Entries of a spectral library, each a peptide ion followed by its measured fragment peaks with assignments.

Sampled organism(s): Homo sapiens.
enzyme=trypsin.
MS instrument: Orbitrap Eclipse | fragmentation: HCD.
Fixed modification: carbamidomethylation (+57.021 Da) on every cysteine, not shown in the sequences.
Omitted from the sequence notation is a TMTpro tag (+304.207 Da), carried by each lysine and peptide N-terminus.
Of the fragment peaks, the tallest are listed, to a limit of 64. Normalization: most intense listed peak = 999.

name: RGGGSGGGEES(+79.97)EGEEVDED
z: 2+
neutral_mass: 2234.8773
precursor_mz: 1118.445
ms2:
  181.612: 329
  181.619: 210
  183.112: 113
  187.071: 151
  199.070: 98
  215.102: 92
  217.081: 244
  230.169: 140
  241.081: 109
  245.076: 569  # y2-H2O
  259.092: 91
  316.113: 126  # GEE internal
  367.124: 99
  419.293: 78
  461.315: 153  # b1
  496.265: 117
  510.262: 196  # b9 2+
  561.288: 76
  575.284: 128
  583.296: 100
  609.293: 186  # b11-H3PO4 2+
  609.796: 295
  659.819: 139
  660.318: 316
  673.815: 317  # b12-H3PO4 2+
  674.316: 346  # b12-H3PO4 2+ iso1
  691.415: 105  # a5
  702.328: 181  # b13-H3PO4 2+
  702.827: 241  # b13-H3PO4 2+ iso1
  719.409: 86  # b5
  744.347: 76
  752.849: 190
  753.350: 376
  757.842: 83
  766.847: 378  # b14-H3PO4 2+
  767.348: 760
  776.353: 84
  808.866: 77
  817.370: 164
  817.873: 507
  822.863: 166
  831.369: 351  # b15-H3PO4 2+
  831.870: 999
  840.876: 93
  867.407: 98
  873.448: 83  # b8-NH3
  881.405: 87
  890.476: 86  # b8
  929.914: 145
  938.917: 534
  991.520: 191  # a9
  1019.516: 166  # b9
  1060.948: 92
  1069.956: 167
  1120.566: 100  # a10
  1121.565: 141
  1148.560: 135  # b10
  1217.578: 104  # b11-H3PO4
  1318.626: 77
  1319.631: 131
  1347.625: 94
  1505.698: 97
  1506.612: 87
  1721.695: 82
How sure: confident

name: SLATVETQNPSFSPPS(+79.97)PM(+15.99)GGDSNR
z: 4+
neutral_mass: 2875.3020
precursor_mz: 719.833
ms2:
  120.080: 297  # immonium F
  157.097: 154  # PS-CO internal
  167.081: 194  # PS-H2O internal
  175.118: 98  # y1
  181.614: 805
  185.091: 222  # PS internal
  195.076: 202
  201.123: 83  # TV internal
  212.102: 165  # NP internal
  213.086: 126
  226.081: 127
  230.113: 177  # TQ internal
  235.107: 95  # SF internal
  244.128: 239
  250.118: 91
  264.134: 104
  281.124: 103
  330.205: 149
  339.210: 116
  341.144: 93
  362.109: 92  # PPS(+79.97) internal
  365.741: 141
  376.193: 395  # y3
  379.739: 307
  388.744: 102
  392.245: 180  # b1
  401.180: 155
  419.192: 130  # PSFS internal
  425.179: 214  # y8 2+
  427.690: 169
  428.191: 184
  459.689: 404  # y9-H3PO4 2+
  505.329: 358  # b2
  524.743: 140
  548.242: 95  # y5
  556.741: 407  # y11-H3PO4 2+
  557.243: 454  # y11-H3PO4 2+ iso1
  573.731: 119  # y11-CH4SO 2+
  576.366: 659  # b3
  589.409: 117
  600.257: 100  # y12-H3PO4 2+
  605.262: 575  # y6
  605.730: 211  # y11 2+
  633.386: 109
  659.404: 576  # b4-H2O
  677.413: 999  # b4
  688.299: 126  # y7-CH4SO
  717.444: 93
  752.294: 95  # y7
  758.470: 203  # b5-H2O
  776.481: 480  # b5
  785.352: 158  # y8-CH4SO
  849.346: 112  # y8
  905.524: 502  # b6
  951.424: 304
  1006.572: 147  # b7
  1015.422: 296  # y10-H3PO4
  1019.466: 112
  1048.476: 140
  1082.469: 114
  1083.462: 132
  1112.474: 208  # y11-H3PO4
  1135.513: 97
  1282.564: 86
How sure: confident

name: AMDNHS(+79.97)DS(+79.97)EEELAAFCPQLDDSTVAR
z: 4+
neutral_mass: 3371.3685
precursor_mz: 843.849
ms2:
  110.071: 134  # immonium H
  115.086: 122
  120.080: 691  # immonium F
  165.102: 145
  175.118: 283  # y1
  181.613: 171
  191.117: 87
  198.123: 87  # PQ-CO internal
  226.118: 411  # PQ internal
  246.156: 100  # y2
  376.251: 111  # b1
  451.320: 187
  529.238: 116  # b7-H3PO4 2+
  533.303: 580  # y5
  551.781: 158
  563.748: 91
  578.226: 121  # b7 2+
  612.736: 142  # b8-H3PO4 2+
  613.238: 156  # b8-H3PO4 2+ iso1
  622.318: 253  # b3
  628.269: 122
  628.771: 136
  648.330: 360  # y6
  677.257: 182  # b9-H3PO4 2+
  677.759: 286  # b9-H3PO4 2+ iso1
  692.791: 114
  693.291: 160
  736.360: 144  # b4
  741.779: 158  # b10-H3PO4 2+
  742.280: 316
  749.305: 87
  757.312: 221
  757.813: 314
  763.356: 388  # y7
  790.767: 174  # b10 2+
  791.268: 277  # b10 2+ iso1
  793.305: 97
  797.294: 93
  797.794: 147
  798.293: 168
  806.299: 515  # b11-H3PO4 2+
  806.801: 855  # b11-H3PO4 2+ iso1
  813.854: 91
  814.355: 138
  814.856: 159
  841.791: 89
  846.781: 118  # b11-NH3 2+
  849.871: 113
  854.837: 92
  855.288: 418  # b11 2+
  855.789: 786  # b11 2+ iso1
  862.840: 127  # b12-H3PO4 2+
  863.342: 260  # b12-H3PO4 2+ iso1
  873.419: 132  # b5
  876.439: 367  # y8
  898.858: 161
  911.829: 94  # b12 2+
  912.330: 146  # b12 2+ iso1
  987.473: 134  # y9-NH3
  1004.497: 130  # y9
  1101.549: 893  # y10
  1102.552: 999  # y10 iso1
  1261.579: 99  # y11
  1262.583: 131  # y11 iso1
How sure: confident